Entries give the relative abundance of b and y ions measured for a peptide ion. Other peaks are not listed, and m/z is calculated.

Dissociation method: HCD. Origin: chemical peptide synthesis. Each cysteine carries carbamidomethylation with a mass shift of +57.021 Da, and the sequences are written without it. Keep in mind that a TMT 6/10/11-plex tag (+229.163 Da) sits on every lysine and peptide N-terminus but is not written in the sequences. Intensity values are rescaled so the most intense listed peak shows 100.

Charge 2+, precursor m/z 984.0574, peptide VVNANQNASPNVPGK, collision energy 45
329.239	89	b_1
376.276	30	y_1
428.307	45	b_2
433.297	14	y_2
530.350	100	y_3
542.350	55	b_3
613.387	23	b_4
629.418	8	y_4
727.430	21	b_5
743.461	2	y_5
840.514	7	y_6
855.489	11	b_6
969.531	11	b_7
1040.569	4	b_8
1127.601	2	b_9

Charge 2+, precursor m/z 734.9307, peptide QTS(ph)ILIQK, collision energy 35
358.229	100	b_1
376.276	89	y_1
459.276	36	b_2
504.334	83	y_2
617.418	52	y_3
626.275	2	b_3
730.502	43	y_4
843.586	23	y_5
852.443	8	b_5
965.527	4	b_6
1093.586	3	b_7

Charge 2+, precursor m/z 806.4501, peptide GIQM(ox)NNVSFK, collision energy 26
287.192	38	b_1
376.276	88	y_1
400.276	75	b_2
523.344	50	y_2
528.334	62	b_3
610.376	100	y_3
675.370	12	b_4
709.445	25	y_4
789.413	12	b_5
823.488	25	y_5
903.456	12	b_6
937.530	38	y_6
1002.524	25	b_7
1089.556	12	b_8
1212.624	12	y_8
1236.624	12	b_9

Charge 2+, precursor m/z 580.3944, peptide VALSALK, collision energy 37
329.239	85	b_1
376.276	100	y_1
400.276	73	b_2
489.360	42	y_2
513.360	54	b_3
560.397	30	y_3
600.392	32	b_4
647.429	62	y_4
671.429	28	b_5
760.513	40	y_5
784.513	31	b_6
831.550	85	y_6

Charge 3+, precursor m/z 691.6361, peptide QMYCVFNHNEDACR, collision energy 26
120.081	23	imm F
406.187	42	y_3
451.183	66	y_7++
508.204	18	y_8++
521.214	13	y_4
581.738	36	y_9++
650.256	30	y_5
652.333	26	b_3
655.305	28	b_8++
712.326	27	b_9++
764.299	100	y_6
776.847	14	b_10++
812.363	53	b_4
834.361	66	b_11++
858.340	20	y_13++
869.879	13	b_12++
901.358	52	y_7
911.432	69	b_5
1015.401	51	y_8
1058.500	30	b_6
1162.469	34	y_9
1172.543	62	b_7